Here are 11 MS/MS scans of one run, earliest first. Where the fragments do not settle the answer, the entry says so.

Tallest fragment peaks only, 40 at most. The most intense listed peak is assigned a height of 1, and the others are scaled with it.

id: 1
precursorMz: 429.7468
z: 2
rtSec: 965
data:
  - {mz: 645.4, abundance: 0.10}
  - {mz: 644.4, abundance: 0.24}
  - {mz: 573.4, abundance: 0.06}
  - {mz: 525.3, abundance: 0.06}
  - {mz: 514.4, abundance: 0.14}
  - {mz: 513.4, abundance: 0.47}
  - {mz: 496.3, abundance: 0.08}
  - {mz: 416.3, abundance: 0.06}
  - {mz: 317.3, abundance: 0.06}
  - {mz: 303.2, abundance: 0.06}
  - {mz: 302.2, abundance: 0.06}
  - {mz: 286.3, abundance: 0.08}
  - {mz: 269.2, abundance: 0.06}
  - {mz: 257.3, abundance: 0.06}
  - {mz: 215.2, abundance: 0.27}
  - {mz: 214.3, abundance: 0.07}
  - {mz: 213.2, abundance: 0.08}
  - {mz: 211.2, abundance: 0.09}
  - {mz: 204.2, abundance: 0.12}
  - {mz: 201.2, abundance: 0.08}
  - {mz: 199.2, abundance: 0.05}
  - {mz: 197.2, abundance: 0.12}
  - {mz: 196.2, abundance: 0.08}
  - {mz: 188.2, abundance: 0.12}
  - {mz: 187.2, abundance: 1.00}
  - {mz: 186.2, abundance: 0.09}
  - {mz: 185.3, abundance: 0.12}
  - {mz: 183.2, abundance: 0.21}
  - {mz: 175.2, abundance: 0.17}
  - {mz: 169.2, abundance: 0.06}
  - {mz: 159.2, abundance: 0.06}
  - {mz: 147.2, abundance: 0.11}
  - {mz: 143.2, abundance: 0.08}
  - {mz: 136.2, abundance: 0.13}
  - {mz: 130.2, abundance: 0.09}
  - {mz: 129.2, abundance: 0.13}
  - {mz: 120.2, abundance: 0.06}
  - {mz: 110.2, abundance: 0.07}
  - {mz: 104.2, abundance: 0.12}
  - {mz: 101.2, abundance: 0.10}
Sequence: TLMPIQR [high]
Annotation:
104.2 Imm-M
175.2 y1
187.2 a2
197.2 b2-H2O
215.2 b2
257.3 y4 2+
286.3 y2-NH3
416.3 y3
496.3 y4-NH3
513.4 y4
514.4 y4 13C
644.4 y5
645.4 y5 13C

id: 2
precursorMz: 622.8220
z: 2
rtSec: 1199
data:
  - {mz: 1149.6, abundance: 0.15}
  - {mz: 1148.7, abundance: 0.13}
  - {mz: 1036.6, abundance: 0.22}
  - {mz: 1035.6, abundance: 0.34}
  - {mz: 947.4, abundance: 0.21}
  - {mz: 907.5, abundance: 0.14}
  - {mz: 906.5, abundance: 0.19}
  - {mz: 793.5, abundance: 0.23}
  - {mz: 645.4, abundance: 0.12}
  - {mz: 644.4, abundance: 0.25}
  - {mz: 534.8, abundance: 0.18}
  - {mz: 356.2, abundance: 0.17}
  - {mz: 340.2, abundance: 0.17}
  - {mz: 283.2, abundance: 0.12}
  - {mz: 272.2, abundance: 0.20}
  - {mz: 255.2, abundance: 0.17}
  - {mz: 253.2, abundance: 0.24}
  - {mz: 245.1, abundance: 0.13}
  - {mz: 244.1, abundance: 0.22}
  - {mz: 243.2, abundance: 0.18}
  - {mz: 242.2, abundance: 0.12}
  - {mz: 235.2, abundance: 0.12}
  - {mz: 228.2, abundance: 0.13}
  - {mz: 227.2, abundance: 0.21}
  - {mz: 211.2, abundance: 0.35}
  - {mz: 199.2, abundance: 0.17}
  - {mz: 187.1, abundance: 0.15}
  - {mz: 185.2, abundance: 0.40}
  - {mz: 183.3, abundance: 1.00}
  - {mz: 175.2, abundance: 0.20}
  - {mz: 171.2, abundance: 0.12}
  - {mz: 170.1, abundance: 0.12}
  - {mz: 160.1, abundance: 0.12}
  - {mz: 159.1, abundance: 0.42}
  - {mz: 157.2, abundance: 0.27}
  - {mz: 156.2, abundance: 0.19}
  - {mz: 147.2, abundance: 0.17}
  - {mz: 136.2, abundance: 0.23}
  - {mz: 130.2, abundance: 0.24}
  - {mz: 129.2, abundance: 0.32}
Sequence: IALGDQIEEEK [moderate]
Annotation:
129.2 y1-H2O
147.2 y1
157.2 a2
185.2 b2
947.4 y8

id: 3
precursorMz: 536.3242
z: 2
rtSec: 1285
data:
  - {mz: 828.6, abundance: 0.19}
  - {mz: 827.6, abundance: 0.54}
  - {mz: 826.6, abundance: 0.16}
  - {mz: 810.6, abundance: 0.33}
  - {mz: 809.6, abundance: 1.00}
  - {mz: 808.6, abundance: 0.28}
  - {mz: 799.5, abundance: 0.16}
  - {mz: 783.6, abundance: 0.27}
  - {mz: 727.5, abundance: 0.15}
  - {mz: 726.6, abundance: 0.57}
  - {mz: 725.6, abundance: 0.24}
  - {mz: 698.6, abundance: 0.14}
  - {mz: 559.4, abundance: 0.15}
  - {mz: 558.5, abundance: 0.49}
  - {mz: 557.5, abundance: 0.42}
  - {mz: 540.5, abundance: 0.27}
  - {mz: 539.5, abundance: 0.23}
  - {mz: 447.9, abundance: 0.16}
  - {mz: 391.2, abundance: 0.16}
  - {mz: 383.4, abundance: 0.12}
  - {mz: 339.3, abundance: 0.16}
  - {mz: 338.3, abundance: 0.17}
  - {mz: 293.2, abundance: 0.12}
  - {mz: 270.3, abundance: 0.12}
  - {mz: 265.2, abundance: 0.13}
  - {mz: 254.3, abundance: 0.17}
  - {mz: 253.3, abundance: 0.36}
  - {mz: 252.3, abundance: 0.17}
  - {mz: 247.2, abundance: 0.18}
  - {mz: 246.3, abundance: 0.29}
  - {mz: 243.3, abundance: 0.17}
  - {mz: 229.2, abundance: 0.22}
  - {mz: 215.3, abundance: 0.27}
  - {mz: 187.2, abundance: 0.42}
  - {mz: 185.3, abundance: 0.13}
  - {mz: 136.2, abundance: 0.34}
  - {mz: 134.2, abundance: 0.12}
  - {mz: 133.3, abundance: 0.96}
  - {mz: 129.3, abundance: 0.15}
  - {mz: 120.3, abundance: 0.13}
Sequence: no reliable match

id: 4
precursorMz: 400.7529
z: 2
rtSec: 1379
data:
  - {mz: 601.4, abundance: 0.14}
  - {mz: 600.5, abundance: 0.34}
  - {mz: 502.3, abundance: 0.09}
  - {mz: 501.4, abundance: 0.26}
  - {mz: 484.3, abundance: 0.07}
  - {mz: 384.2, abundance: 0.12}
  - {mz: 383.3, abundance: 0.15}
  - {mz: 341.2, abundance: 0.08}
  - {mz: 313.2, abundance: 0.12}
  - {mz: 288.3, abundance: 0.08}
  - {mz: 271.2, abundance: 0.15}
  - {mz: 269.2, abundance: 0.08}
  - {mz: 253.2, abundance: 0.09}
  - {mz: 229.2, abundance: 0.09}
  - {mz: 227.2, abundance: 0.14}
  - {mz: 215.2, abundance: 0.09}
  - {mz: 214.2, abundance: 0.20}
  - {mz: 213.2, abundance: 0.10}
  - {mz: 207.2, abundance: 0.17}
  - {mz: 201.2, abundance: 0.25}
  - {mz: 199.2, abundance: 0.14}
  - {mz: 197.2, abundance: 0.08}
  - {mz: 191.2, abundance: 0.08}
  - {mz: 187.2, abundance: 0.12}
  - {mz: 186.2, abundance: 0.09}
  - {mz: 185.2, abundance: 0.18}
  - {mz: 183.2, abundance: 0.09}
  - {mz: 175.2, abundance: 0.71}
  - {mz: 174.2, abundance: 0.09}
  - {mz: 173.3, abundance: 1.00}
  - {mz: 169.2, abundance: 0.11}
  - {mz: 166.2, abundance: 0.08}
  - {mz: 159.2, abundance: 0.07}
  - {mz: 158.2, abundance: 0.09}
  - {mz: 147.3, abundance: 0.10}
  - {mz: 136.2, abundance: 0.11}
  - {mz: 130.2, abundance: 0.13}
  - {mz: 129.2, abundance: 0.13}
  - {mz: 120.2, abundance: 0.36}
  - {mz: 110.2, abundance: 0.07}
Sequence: SLVNVLR [low]
Annotation:
158.2 y1-NH3
173.3 a2
175.2 y1
183.2 b2-H2O
201.2 b2
271.2 y2-NH3
288.3 y2
484.3 y4-NH3
501.4 y4
502.3 y4 13C
600.5 y5
601.4 y5 13C

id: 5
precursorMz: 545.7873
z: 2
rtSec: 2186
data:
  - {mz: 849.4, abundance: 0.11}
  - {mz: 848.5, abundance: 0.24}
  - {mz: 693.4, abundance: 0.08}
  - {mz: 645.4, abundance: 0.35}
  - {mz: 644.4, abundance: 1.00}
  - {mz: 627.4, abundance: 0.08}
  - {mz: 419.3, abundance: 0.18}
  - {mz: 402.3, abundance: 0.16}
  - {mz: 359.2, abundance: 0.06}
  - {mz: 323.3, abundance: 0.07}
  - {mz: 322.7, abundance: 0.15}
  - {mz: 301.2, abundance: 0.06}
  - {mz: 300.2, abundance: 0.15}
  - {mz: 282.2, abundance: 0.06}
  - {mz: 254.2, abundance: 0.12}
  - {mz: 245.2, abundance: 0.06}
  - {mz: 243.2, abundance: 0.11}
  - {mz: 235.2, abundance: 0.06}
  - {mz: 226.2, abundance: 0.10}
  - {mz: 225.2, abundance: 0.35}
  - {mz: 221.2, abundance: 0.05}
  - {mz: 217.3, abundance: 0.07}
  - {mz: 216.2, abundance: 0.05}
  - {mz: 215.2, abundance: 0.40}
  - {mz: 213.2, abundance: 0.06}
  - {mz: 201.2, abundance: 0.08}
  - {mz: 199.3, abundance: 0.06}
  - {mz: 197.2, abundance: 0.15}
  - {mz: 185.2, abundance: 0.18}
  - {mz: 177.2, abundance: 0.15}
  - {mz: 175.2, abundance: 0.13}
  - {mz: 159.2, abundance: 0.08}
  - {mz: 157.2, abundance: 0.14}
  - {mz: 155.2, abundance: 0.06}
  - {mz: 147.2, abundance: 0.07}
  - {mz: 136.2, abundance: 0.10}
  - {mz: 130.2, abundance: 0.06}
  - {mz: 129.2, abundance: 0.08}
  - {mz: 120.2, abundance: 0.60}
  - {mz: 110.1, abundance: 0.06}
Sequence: ELGFPGAPFR [high]
Annotation:
120.2 Imm-F
157.2 y1-H2O
175.2 y1
215.2 a2
225.2 b2-H2O
243.2 b2
282.2 b3-H2O
300.2 b3
322.7 y6 2+
402.3 y3-NH3
419.3 y3
627.4 y6-NH3
644.4 y6
645.4 y6 13C
848.5 y8
849.4 y8 13C

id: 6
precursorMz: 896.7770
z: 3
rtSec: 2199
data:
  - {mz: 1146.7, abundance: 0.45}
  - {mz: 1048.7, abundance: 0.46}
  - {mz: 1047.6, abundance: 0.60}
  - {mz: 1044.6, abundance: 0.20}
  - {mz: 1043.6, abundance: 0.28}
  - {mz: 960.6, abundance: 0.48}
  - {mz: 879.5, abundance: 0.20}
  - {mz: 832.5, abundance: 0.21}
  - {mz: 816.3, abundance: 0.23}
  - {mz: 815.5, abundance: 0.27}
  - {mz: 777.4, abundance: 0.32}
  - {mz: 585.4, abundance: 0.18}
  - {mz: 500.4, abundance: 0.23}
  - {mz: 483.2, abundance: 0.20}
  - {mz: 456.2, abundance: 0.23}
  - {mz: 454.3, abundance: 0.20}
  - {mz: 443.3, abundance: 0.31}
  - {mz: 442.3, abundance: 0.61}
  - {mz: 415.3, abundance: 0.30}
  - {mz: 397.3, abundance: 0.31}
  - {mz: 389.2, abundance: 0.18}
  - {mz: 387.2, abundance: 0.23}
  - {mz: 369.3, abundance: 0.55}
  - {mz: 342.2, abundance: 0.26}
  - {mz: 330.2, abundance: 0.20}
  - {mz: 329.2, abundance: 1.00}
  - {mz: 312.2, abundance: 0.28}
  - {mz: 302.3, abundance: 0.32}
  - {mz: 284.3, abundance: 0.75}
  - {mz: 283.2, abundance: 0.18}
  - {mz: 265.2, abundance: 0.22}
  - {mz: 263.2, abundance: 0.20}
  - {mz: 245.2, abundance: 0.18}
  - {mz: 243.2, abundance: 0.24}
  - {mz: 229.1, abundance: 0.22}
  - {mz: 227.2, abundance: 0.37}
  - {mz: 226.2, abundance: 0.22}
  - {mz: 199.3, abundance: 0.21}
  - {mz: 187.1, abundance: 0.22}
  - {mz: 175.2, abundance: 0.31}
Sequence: KNNLDETPMLEGTVVSGATSSDIPGR [high]
Annotation:
175.2 y1
226.2 b2-NH3
243.2 b2
312.2 y3-NH3
329.2 y3
442.3 y4
585.4 b5
815.5 b7
832.5 y8
960.6 y10
1043.6 b9
1044.6 b9 13C
1047.6 y11
1048.7 y11 13C
1146.7 y12

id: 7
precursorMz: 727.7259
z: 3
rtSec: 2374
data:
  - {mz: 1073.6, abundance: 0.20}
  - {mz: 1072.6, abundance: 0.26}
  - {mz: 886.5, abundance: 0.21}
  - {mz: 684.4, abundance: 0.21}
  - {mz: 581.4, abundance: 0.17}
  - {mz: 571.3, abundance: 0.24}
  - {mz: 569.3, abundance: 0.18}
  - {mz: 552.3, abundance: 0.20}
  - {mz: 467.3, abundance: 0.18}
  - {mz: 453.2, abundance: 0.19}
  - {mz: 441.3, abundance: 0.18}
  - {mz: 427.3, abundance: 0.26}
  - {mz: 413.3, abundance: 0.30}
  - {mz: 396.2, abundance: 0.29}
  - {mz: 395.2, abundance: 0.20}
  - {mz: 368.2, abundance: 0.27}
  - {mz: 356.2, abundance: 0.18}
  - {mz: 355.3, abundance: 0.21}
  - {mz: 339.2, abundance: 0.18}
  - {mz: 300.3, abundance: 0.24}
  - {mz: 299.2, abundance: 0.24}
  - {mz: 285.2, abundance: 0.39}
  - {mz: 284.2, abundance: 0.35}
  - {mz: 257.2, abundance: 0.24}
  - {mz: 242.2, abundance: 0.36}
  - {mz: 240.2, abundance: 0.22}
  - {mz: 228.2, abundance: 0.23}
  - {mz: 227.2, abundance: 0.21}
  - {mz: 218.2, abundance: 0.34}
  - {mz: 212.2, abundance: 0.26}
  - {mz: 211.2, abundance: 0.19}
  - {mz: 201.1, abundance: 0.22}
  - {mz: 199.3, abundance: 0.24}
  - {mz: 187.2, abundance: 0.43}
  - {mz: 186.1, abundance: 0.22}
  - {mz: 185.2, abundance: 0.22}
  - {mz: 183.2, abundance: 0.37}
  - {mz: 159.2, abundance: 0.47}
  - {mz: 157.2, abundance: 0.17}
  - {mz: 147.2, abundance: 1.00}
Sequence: no reliable match

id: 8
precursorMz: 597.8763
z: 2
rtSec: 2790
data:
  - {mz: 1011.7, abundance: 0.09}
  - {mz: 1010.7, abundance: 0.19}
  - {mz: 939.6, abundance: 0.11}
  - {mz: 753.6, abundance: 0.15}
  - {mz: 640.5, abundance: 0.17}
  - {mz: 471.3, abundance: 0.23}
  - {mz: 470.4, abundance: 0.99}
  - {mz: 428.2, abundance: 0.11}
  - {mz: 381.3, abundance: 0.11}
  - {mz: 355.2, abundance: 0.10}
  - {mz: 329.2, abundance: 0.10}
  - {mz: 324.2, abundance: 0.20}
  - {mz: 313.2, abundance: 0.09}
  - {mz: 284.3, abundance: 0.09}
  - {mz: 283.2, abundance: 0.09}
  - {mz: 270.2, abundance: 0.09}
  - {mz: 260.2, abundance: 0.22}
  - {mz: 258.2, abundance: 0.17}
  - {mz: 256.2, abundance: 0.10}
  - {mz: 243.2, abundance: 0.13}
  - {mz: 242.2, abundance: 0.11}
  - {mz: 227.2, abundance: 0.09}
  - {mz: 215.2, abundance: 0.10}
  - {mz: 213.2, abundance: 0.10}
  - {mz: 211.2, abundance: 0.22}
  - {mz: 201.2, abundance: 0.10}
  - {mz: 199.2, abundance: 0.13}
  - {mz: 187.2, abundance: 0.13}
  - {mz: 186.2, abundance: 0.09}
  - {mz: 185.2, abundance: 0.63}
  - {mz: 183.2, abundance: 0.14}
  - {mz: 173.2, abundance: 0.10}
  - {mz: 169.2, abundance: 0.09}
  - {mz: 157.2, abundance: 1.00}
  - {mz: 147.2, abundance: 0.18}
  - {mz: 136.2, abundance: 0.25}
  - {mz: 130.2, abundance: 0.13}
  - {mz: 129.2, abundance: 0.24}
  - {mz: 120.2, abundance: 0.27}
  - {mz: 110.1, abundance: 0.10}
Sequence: unknown

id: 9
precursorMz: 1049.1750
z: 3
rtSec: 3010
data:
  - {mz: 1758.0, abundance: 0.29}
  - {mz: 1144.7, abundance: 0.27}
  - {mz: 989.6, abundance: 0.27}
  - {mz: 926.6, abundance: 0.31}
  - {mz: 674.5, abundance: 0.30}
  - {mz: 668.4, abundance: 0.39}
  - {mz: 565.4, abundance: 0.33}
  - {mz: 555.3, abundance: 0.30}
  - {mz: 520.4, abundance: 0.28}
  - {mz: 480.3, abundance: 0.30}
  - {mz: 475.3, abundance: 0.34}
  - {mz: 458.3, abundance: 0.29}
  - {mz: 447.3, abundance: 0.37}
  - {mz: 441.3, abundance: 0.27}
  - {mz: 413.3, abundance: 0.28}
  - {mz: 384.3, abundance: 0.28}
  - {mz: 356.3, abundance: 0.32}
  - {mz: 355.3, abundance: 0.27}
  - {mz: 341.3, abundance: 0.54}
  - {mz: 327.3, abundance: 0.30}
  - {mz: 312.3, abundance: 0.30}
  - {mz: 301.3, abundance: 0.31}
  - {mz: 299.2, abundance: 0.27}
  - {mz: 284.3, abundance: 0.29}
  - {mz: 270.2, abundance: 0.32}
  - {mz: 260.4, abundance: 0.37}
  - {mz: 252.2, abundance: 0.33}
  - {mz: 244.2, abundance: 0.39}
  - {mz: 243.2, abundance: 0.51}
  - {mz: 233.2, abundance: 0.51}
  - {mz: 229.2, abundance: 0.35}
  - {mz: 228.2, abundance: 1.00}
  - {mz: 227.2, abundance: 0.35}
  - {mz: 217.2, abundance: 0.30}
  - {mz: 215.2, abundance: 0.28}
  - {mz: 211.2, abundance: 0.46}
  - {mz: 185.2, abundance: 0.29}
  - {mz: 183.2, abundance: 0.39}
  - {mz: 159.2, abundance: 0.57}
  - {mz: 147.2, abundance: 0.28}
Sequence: unidentified

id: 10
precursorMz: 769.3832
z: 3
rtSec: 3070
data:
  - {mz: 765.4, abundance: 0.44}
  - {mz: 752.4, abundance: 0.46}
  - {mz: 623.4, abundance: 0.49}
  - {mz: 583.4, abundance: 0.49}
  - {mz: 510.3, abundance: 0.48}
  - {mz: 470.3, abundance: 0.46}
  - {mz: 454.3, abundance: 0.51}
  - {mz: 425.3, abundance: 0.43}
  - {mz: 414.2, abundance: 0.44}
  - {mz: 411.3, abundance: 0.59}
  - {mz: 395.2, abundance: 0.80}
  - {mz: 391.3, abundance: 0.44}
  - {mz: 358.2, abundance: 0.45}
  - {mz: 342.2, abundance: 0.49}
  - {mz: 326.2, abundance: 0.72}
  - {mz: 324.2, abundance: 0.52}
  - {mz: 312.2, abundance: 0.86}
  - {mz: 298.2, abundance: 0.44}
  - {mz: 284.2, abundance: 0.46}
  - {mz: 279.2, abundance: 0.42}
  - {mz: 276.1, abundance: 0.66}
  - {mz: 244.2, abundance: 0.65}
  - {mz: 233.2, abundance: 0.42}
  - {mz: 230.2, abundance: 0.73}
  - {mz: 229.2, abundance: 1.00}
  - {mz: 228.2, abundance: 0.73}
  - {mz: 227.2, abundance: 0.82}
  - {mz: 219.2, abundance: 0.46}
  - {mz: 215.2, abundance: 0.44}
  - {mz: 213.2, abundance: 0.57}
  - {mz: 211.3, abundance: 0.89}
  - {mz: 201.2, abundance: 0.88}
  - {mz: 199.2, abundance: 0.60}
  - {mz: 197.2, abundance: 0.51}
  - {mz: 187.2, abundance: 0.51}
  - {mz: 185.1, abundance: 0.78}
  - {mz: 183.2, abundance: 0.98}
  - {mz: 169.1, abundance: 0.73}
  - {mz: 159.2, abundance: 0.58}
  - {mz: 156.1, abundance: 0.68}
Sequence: unidentified

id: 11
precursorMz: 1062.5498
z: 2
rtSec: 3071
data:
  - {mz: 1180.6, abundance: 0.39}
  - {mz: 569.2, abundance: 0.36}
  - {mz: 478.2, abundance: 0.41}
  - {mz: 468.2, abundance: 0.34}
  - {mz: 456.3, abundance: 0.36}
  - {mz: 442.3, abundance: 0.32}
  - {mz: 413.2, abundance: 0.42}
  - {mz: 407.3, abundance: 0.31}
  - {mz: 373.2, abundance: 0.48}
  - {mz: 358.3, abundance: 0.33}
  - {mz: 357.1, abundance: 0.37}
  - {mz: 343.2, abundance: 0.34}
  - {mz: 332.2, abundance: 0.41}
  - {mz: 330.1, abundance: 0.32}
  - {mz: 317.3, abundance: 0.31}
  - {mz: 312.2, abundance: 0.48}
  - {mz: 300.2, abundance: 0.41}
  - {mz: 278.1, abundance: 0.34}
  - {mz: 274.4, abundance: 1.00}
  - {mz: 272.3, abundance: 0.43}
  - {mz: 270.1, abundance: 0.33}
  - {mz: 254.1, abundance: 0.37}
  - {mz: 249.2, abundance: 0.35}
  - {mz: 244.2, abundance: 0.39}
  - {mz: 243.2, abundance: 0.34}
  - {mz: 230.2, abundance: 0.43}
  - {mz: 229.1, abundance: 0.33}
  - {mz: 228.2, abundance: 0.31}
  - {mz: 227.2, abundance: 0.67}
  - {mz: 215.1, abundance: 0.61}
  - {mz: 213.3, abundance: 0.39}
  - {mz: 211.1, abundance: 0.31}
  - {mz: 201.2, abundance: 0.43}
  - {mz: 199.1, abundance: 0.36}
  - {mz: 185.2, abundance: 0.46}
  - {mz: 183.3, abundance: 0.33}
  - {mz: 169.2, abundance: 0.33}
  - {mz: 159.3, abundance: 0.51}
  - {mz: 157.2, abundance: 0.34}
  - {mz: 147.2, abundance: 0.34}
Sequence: VDLTFTSEALNAIASLAMEK [low]
Annotation:
147.2 y1
215.1 b2
300.2 a3
407.3 y3
478.2 y4

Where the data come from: Sample: Apis mellifera. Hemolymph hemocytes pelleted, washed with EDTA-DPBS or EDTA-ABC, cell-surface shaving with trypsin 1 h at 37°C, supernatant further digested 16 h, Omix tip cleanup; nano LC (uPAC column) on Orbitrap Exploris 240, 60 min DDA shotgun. Conditions of this sample: material: hemocytes; extract: cell-surface tryptic shaving peptides. Enzymatic digestion was performed using trypsin. Instrument: Orbitrap Exploris 240, HCD. Low-resolution MS/MS; allow 0.5 m/z on fragment masses.